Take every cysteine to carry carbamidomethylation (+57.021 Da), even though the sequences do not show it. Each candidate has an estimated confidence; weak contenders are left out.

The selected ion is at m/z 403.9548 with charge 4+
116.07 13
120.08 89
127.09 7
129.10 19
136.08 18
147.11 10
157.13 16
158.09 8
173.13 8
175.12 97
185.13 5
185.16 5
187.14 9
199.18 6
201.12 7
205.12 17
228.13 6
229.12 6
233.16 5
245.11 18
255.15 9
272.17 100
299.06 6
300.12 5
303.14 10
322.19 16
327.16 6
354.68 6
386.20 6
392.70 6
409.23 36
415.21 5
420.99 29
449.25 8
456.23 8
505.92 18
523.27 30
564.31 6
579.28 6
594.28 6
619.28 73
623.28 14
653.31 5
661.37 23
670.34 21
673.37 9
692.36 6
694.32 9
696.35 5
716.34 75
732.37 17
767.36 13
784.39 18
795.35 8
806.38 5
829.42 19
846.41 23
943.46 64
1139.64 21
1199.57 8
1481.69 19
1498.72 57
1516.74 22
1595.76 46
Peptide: PYRPSDINFNHPR
Estimated probability: 99%
Bond coverage: 8 of 12
What each peak is: imm. F at 120.08, imm. Y at 136.08, y1-NH3 at 158.09, y1 at 175.12, internal DI-CO at 201.12, y3²⁺ at 205.12, internal IN at 228.13, internal DI at 229.12, y2-NH3 at 255.15, y2 at 272.17, internal PSD at 300.12, y5-NH3²⁺ at 327.16, y6²⁺ at 392.70, y3 at 409.23, b7²⁺ at 415.21, y12³⁺ at 505.92, y4 at 523.27, b10-NH3²⁺ at 594.28, y5-NH3 at 653.31, y5 at 670.34, b6 at 716.34, y6-NH3 at 767.36, y6 at 784.39, b7 at 829.42, b8 at 943.46, y12-NH3 at 1498.72

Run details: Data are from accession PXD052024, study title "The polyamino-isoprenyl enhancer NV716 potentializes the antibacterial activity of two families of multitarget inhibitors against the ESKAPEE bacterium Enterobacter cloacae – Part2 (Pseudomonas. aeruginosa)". In terms of species, the sample is from Pseudomonas aeruginosa BWHPSA046. Experimental condition: strain: PAO1; material: total cell lysate; extract: streptavidin enrichment of desthiobiotin-clicked proteins. The proteins underwent trypsin digestion. Acquisition instrument: Q Exactive Plus. The software merged each recognised isotope cluster into one peak at charge 1.